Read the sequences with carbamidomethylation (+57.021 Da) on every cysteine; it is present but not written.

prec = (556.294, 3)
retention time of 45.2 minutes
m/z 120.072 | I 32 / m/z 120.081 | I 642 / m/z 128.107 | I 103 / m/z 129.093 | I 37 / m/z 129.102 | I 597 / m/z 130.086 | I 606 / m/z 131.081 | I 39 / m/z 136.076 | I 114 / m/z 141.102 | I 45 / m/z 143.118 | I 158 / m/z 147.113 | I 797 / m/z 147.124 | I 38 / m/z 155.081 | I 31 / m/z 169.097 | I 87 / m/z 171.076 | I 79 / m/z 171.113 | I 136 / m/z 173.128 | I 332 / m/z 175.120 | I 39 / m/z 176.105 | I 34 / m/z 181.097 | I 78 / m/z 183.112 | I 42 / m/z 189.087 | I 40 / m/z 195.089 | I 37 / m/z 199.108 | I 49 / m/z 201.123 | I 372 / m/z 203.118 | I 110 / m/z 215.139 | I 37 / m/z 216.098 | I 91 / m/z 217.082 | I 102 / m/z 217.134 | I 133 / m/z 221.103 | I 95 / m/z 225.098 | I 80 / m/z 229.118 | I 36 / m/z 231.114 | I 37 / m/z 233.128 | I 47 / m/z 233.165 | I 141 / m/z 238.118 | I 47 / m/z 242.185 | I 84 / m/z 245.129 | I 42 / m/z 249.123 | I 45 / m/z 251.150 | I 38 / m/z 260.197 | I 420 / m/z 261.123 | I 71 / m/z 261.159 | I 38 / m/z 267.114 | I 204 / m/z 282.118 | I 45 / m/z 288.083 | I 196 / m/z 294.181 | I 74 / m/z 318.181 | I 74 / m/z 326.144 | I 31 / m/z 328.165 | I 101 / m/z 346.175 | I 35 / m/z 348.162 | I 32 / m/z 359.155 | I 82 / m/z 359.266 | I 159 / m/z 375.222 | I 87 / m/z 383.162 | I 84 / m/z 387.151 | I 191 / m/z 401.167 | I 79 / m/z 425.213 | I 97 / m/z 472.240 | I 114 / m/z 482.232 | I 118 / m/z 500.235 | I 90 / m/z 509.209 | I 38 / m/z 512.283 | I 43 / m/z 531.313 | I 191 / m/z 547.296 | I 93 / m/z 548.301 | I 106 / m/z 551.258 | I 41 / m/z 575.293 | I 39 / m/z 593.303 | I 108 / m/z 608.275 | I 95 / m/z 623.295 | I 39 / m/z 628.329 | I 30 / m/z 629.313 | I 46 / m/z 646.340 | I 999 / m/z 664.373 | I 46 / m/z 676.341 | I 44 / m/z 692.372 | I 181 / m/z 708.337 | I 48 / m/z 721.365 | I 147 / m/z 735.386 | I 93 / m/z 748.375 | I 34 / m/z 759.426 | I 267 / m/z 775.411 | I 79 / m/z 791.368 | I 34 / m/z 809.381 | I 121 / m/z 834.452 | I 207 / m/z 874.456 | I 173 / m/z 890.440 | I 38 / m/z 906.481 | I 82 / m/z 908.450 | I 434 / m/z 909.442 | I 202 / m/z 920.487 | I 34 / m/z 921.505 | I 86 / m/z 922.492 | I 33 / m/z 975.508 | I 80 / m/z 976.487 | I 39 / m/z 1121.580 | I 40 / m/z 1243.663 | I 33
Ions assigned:
147.113  y(1)
260.197  y(2)
359.266  y(3)
531.313  y(5)
646.340  y(6)
759.426  y(7)
874.456  y(8)
975.508  y(9)
201.123  b(2)
425.213  b(4)
482.232  b(5)
692.372  b(7)
908.450  b(9)
129.102  y(1)-H2O
130.086  y(1)-NH3
242.185  y(2)-H2O
628.329  y(6)-H2O
629.313  y(6)-NH3
183.112  b(2)-H2O
775.411  b(8)-H2O
890.440  b(9)-H2O
173.128  a(2)
664.373  a(7)
155.081  internal GP
171.076  internal TS-H2O
189.087  internal TS
195.089  internal HG
215.139  internal LT
217.082  internal TD
225.098  internal SH
229.118  internal DL
282.118  internal SHG
288.083  internal N[Deamidated]GD
326.144  internal TSH
387.151  internal N[Deamidated]GDV
401.167  internal DLN[Deamidated]G
Sequence: VTSHGPLTDLN[Deamidated]GDVLK (99%)
Molecular formula: C72H119N19O26 | Neutral mass: 1665.860 Da | Order taken from the database: V1-T2, S3-H4, P6-L7, G12-D13

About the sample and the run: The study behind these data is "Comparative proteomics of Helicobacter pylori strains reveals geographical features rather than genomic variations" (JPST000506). Sample details: organism: Helicobacter pylori. enzyme=trypsin.